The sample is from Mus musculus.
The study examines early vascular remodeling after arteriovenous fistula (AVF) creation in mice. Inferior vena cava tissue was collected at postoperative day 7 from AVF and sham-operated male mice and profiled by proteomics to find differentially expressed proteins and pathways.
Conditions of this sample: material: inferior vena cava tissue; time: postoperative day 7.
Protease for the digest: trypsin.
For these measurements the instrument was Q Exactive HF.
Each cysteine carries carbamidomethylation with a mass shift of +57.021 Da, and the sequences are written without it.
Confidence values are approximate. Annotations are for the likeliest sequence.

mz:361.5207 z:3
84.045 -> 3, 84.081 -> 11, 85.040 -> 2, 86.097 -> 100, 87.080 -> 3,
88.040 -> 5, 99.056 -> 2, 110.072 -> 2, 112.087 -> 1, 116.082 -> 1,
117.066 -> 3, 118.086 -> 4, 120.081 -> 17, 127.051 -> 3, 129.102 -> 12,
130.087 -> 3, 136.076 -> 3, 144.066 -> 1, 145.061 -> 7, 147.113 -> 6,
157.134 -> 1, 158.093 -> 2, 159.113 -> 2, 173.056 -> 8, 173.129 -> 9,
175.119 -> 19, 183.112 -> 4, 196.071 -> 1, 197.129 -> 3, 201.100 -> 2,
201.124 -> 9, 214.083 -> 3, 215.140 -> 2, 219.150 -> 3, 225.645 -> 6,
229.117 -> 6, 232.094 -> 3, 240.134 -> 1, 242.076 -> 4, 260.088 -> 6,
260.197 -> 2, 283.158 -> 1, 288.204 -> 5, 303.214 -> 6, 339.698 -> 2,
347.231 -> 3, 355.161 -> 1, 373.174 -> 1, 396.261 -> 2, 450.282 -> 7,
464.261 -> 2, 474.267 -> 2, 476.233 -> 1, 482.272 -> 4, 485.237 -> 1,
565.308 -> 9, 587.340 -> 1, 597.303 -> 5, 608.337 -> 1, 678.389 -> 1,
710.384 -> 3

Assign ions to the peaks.
  147.11 y1
  303.21 y2
  450.28 y3
  225.65 y3 2+
  565.31 y4
  283.16 y4 2+
  678.39 y5
  339.70 y5 2+
  485.24 y7 2+
  129.10 y1-H2O
  130.09 y1-NH3
  476.23 y7-H2O 2+
  201.12 internal-LD-CO
  229.12 internal-LD
  84.08 immonium K-NH3
  86.10 immonium L/I
  88.04 immonium D
  112.09 immonium R-NH3
  120.08 immonium F

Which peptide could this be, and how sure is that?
{"LCMLDFRK": "99%"}

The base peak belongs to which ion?
That's immonium L/I at m/z 86.097, in other words the immonium ion of leucine or isoleucine.